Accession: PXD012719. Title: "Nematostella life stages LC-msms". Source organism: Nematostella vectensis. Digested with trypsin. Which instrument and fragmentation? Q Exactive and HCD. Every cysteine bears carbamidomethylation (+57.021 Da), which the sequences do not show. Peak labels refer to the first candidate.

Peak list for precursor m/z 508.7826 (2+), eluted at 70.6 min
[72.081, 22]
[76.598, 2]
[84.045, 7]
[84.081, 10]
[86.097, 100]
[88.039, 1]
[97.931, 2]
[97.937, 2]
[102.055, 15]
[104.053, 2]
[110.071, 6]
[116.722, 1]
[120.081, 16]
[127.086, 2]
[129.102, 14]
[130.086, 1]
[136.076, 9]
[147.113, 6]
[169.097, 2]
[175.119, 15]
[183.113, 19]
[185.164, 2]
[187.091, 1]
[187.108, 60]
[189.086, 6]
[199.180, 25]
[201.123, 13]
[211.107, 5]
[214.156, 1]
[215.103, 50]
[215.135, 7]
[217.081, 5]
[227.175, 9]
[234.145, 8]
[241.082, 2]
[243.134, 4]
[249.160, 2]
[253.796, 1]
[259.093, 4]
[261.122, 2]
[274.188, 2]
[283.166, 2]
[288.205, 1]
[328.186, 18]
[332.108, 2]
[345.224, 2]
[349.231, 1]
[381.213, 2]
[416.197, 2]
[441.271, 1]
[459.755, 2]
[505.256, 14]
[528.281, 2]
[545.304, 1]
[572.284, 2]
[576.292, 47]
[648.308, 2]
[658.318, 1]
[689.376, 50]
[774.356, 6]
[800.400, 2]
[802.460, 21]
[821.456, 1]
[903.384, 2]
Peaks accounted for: 175.12 (y_1 +R), 274.19 (y_2 +V), 345.22 (y_3 +A), 505.26 (y_4 +C), 576.29 (y_5 +A), 689.38 (y_6 +I), 802.46 (y_7 +I), 215.10 (b_2 +DV), 328.19 (b_3 +I), 441.27 (b_4 +I), 88.04 (a_1), 187.11 (a_2), 199.18 (int. II-CO), 227.18 (int. II), 416.20 (int. IACA), 72.08 (Imm-V), 86.10 (Imm-L/I)
Top hit: DVIIACAVR [99%]
Mods: only the fixed ones; Elemental formula: C43H77N13O13S; Share of listed intensity explained: 68%; Bonds covered: 7 of 8; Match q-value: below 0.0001; Species: Nematostella vectensis; Neutral mass: 1015.551 Da